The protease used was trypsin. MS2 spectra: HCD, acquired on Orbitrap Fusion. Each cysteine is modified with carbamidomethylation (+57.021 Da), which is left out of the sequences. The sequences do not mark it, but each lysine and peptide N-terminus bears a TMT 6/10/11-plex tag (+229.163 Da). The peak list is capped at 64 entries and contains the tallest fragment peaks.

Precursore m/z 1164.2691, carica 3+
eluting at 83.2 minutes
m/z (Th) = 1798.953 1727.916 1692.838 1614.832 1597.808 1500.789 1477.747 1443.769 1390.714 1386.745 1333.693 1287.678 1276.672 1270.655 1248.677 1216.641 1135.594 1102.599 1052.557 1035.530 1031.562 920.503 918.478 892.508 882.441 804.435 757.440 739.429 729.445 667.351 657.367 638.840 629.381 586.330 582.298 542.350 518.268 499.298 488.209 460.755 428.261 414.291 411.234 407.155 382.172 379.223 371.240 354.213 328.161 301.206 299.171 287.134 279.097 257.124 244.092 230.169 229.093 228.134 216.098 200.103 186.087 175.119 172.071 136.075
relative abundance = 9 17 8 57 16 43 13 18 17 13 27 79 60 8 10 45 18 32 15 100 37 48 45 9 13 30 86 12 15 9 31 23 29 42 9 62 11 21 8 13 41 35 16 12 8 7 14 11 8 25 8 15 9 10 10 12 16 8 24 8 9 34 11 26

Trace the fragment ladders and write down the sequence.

The uncharged mass of the precursor at m/z 1164.2691 (3+) is 3489.785 Da.

y series from the C-terminal end, starting value H2O + H+ (19.018):
y1 175.119: +156.101 = R
y3 371.240: +196.121 = perhaps P + V (order unknown)
y4 428.261: +57.021 = G
y5 499.298: +71.037 = A
y6 586.330: +87.032 = S
y7 657.367: +71.037 = A
y8 804.435: +147.068 = F
y9 918.478: +114.043 = N
y10 1031.562: +113.084 = L/I
y11 1102.599: +71.037 = A
y12 1216.641: +114.042 = N
y13 1287.678: +71.037 = A
y14 1386.745: +99.067 = V
y15 1443.769: +57.024 = G
y16 1500.789: +57.020 = G
y17 1614.832: +114.043 = N
y18 1727.916: +113.084 = L/I
y19 1798.953: +71.037 = A
Spacing between the final y ion and MH+: 1691.84 = a gap (residues unknown)

Stepping through the b ions from the N-terminus, beginning from a proton (1.007):
b1 301.206: +300.199 = A with the terminal +229.16
b2 414.291: +113.085 = L/I
b3 542.350: +128.059 = Q
b4 629.381: +87.031 = S
b5 757.440: +128.059 = Q
b6 920.503: +163.063 = Y
b7 1035.530: +115.027 = D
b9 1276.672: +241.142 = perhaps L/I + Q (order unknown)
b10 1333.693: +57.021 = G
b11 1390.714: +57.021 = G
b12 1477.747: +87.033 = S
b14 1692.838: +215.091 = perhaps N + T, or Q + S (order unknown)

That gives ALQSQYD[gap 241.142]GGS[gap 215.091]ALNGGVANALNFASAG[gap 196.121]R; these steps do not settle the rest. Leu and Ile weigh the same, so both are written L.

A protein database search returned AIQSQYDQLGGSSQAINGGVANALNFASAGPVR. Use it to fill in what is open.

The gap of 241.142 is QL, calculated 241.143.
The gap of 215.091 is SQ, calculated 215.091.
The gap of 196.121 is PV, calculated 196.121.
Peptide mass: 3489.780 Da (calculated).

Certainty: 99%
Peak assignments:
ion	m/z
y1	175.12
y3	371.24
y4	428.26
y5	499.30
y6	586.33
y7	657.37
y8	804.44
y9	918.48
y10	1031.56
y11	1102.60
y12	1216.64
y13	1287.68
y14	1386.75
y15	1443.77
y16	1500.79
y17	1614.83
y18	1727.92
y19	1798.95
b1	301.21
b2	414.29
b3	542.35
b4	629.38
b5	757.44
b6	920.50
b7	1035.53
b9	1276.67
b10	1333.69
b11	1390.71
b12	1477.75
b14	1692.84
y3-NH3	354.21
y4-NH3	411.23
y13-NH3	1270.66
y17-NH3	1597.81
b5-H2O	739.43
a5	729.45
a6	892.51
a9	1248.68
internal-NG	172.07
internal-AN	186.09
internal-QA	200.10
internal-QS	216.10
internal-IN	228.13
internal-NGG	229.09
internal-DQ	244.09
internal-ANA	257.12
internal-YD	279.10
internal-SQA	287.13
internal-QLG	299.17
internal-NGGV	328.16
internal-QYD	407.16
Imm-Y	136.08
tag ion	230.17